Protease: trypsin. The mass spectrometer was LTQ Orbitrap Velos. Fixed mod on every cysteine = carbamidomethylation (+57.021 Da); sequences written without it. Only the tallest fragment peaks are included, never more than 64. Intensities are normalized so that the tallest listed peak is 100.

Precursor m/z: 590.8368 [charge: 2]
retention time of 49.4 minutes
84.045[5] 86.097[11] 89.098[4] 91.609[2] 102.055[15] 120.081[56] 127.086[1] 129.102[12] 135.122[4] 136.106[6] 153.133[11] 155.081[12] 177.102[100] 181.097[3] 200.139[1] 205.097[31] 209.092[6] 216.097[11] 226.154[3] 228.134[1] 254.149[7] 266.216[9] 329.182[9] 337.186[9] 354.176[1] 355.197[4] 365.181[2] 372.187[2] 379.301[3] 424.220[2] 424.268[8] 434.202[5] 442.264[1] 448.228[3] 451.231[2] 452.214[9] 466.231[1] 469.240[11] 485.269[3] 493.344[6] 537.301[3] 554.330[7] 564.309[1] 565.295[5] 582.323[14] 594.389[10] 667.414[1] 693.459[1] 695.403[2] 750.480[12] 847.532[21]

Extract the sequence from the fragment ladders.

Charge 2+ and m/z 590.8368 put the neutral mass of the precursor at 1179.659 Da.

y ladder as read from the C-terminus, with water plus a proton (19.018) as the base:
y1 153.133: +134.115 = K(+6.02)
y2 266.216: +113.083 = L/I
y3 379.301: +113.085 = L/I
y4 493.344: +114.043 = N
y5 594.389: +101.045 = T
y6 693.459: +99.070 = V
y7 750.480: +57.021 = G
y8 847.532: +97.052 = P
From the final y ion to the whole peptide (MH+): 333.13 = a mass that would fit F + W, or M(+15.99) + W

These singly charged ions give only part of the sequence: [333.13]PGVTNLLK(+6.02). Mass does not tell L from I, so L stands for either.

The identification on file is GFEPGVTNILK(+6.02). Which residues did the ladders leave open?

333.13 Da is GFE, whose residues add up to 333.132.
Whole peptide: calculated 1179.660 Da, measured 1179.659.

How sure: 99%
Peak identities: 177.10 -> a2+; 120.08 -> F immonium; 205.10 -> b2+; 847.53 -> y8+; 102.06 -> E immonium; 582.32 -> parent-NH3++; 155.08 -> internal-PG; 750.48 -> y7+; 86.10 -> L/I immonium; 153.13 -> y1+; 216.10 -> internal-TN; 469.24 -> internal-PGVTN; 594.39 -> y5+; 329.18 -> internal-TNI; 266.22 -> y2+; 424.27 -> y8++; 254.15 -> internal-PGV; 136.11 -> y1-NH3+; 493.34 -> y4+; 84.05 -> E-H2O immonium; 135.12 -> y1-H2O+; 355.20 -> internal-PGVT; 379.30 -> y3+; 372.19 -> internal-GVTN; 200.14 -> internal-NI-CO; 693.46 -> y6+; 228.13 -> internal-NI; 442.26 -> internal-TNIL; 127.09 -> internal-PG-CO